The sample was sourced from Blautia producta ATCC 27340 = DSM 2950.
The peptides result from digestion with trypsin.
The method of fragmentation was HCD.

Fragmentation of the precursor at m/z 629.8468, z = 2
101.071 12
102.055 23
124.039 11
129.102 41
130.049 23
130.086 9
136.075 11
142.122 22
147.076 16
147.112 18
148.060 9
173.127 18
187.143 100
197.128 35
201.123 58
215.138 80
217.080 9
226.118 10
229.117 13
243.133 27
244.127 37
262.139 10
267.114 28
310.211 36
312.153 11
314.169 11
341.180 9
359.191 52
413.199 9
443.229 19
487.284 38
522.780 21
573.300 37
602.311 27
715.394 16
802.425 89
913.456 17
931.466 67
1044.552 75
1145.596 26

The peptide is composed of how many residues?
Its length is 11 residues.

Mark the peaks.
y1 +K (147.112), y2 +D (262.139), y3 +P (359.191), y4 +K (487.284), y5 +D (602.311), y6 +I (715.394), y7 +S (802.425), y8 +E (931.466), y9 +L (1044.552), y9^2 (522.780), y10 +T (1145.596), y10^2 (573.300), b2 +IT (215.138), y1-H2O (129.102), y1-NH3 (130.086), y2-H2O (244.127), y3-H2O (341.180), y8-H2O (913.456), b2-H2O (197.128), b3-H2O (310.211), a2 (187.143), int SI-CO (173.127), int SI (201.123), int ES (217.080), int ID (229.117), int LE (243.133), imm(E) (102.055)

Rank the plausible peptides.
ITLESIDKPDK
Posterior probability: 0.99
Lower-ranked matches: none

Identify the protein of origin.
Ferritin (GXM18_18780, A0ABX6JB43), residues 68 to 78.

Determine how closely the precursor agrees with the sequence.
m/z (calc) = 629.8481; error = -2.1 ppm.